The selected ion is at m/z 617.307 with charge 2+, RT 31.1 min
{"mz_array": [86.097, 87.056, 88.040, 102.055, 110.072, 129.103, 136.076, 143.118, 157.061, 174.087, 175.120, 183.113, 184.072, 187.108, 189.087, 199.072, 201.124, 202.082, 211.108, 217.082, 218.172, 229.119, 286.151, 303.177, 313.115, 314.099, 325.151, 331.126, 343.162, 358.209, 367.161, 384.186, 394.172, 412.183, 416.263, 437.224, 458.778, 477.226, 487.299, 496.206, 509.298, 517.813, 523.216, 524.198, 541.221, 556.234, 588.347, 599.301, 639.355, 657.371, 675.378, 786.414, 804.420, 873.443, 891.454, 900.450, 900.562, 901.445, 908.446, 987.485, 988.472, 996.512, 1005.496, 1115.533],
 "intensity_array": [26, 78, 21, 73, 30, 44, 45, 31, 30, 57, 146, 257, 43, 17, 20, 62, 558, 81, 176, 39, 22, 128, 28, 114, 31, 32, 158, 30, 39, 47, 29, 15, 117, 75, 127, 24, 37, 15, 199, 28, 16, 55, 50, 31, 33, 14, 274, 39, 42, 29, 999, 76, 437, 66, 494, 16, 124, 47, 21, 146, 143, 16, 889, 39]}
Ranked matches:
  EVNSESTALQR (0.99)
PTMs: none; Theoretical neutral mass: 1232.5997 Da; Cleavages seen: 9 of 10; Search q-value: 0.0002; Protein's organism: Homo sapiens; Stretches of unproven order: E1-V2
Identified fragments:
| m/z | ion |
|---|---|
| 175.120 | y1 +R |
| 303.177 | y2 +Q |
| 416.263 | y3 +L |
| 487.299 | y4 +A |
| 588.347 | y5 +T |
| 675.378 | y6 +S |
| 804.420 | y7 +E |
| 891.454 | y8 +S |
| 1005.496 | y9 +N |
| 229.119 | b2 +EV |
| 343.162 | b3 +N |
| 286.151 | y2-NH3 |
| 657.371 | y6-H2O |
| 786.414 | y7-H2O |
| 873.443 | y8-H2O |
| 437.224 | y8-H2O++ |
| 987.485 | y9-H2O |
| 988.472 | y9-NH3 |
| 211.108 | b2-H2O |
| 325.151 | b3-H2O |
| 412.183 | b4-H2O |
| 541.221 | b5-H2O |
| 102.055 | a1 |
| 201.124 | a2 |
| 174.087 | internal NS-CO |
| 184.072 | internal NS-H2O |
| 189.087 | internal ST |
| 199.072 | internal SE-H2O |
| 202.082 | internal NS |
| 217.082 | internal SE |
| 313.115 | internal NSE-H2O |
| 331.126 | internal NSE |
| 86.097 | imm L/I |
| 87.056 | imm N |

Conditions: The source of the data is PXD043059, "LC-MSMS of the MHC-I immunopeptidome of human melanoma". Sample: Homo sapiens. Recorded for this sample: extract: MHC class I immunoprecipitated peptides. No protease step here; the peptides were measured undigested. Spectra from orbitrap.